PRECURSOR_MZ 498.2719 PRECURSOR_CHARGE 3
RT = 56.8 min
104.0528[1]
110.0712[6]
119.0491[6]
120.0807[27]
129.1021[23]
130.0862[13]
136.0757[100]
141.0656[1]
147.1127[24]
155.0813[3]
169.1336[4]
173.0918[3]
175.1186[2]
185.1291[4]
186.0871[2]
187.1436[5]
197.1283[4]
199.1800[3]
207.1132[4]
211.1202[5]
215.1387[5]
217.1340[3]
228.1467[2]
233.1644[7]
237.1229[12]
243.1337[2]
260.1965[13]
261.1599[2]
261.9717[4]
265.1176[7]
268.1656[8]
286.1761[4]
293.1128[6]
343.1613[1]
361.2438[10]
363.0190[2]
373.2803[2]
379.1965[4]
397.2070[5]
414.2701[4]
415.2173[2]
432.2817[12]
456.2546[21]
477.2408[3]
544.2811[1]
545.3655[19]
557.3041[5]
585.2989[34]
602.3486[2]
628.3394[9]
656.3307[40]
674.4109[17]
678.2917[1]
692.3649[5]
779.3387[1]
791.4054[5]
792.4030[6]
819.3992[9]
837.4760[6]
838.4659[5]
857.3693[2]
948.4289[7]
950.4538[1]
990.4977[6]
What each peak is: y1-18 at 129.10; y1-17 at 130.09; immonium Y at 136.08; y1 at 147.11; int(AT-18) at 155.08; int(AT) at 173.09; int(LA) at 185.13; int(TI-28) at 187.14; int(TI-18) at 197.13; b2-17 at 211.12; int(TI) at 215.14; b2 at 228.15; int(EL) at 243.13; y2 at 260.20; int(YE-28) at 265.12; int(LAT-18) at 268.17; int(LAT) at 286.18; int(YE) at 293.11; y3 at 361.24; y4-18 at 414.27; int(ELAT) at 415.22; y4 at 432.28; b4 at 456.25; y5 at 545.37; a5 at 557.30; b5 at 585.30; a6 at 628.34; b6 at 656.33; y6 at 674.41; a7 at 791.41; a7 M+1 at 792.40; b7 at 819.40; y7 at 837.48
Suggested sequence: ARLDEAYELATIK
Est. probability: 0.99
Modified residues: none | Error: +0.4 ppm | Explained intensity: 77% | Bonds covered: 10 of 12 | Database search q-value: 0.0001 | Neutral mass: 1491.794 Da

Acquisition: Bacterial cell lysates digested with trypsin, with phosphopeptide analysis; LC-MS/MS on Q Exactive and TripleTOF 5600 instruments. Recorded for this sample: organism: Helicobacter pylori. Protein cleavage by trypsin.